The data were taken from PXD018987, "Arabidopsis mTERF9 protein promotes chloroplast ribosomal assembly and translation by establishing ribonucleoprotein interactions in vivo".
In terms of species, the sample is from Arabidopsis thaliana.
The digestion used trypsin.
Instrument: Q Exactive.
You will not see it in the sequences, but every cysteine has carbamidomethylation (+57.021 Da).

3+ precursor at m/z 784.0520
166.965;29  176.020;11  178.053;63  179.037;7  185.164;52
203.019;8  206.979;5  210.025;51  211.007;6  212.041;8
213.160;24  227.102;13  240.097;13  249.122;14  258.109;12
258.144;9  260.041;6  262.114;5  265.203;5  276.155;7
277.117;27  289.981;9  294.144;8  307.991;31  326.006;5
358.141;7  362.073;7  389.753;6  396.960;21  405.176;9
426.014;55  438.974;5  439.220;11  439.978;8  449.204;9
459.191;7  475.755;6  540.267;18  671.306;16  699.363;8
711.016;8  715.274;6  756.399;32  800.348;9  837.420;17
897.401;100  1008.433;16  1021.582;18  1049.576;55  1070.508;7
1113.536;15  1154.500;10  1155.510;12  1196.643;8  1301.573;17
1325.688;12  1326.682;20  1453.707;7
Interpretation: LVNSREGPPVFEQPEMTYEK
Probability correct: 0.99
Modifications: none
Chemical formula: C104H160N26O34S
Precursor mass error: +1.3 ppm
Intensity explained: 55%
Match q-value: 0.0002
Observed mass: 2349.134 Da
Residues the ladder does not order: L1-V2, N3-G7, E19-K20
Annotated peaks:
ion	m/z
a2	185.164
b2	213.160
internal PE	227.102
internal EQ-H2O	240.097
internal FE-CO	249.122
internal EQ	258.109
y2-H2O	258.144
y2	276.155
internal FE	277.117
internal PEM	358.141
internal FEQ	405.176
y3	439.220
y7^2+	449.204
internal PEMT	459.191
b9^2+	475.755
y4	540.267
y5	671.306
b7	756.399
y6	800.348
y7	897.401
y8-NH3	1008.433
a10	1021.582
b10	1049.576
y9	1154.500
y9 M+1	1155.510
b11	1196.643
y10	1301.573
b12	1325.688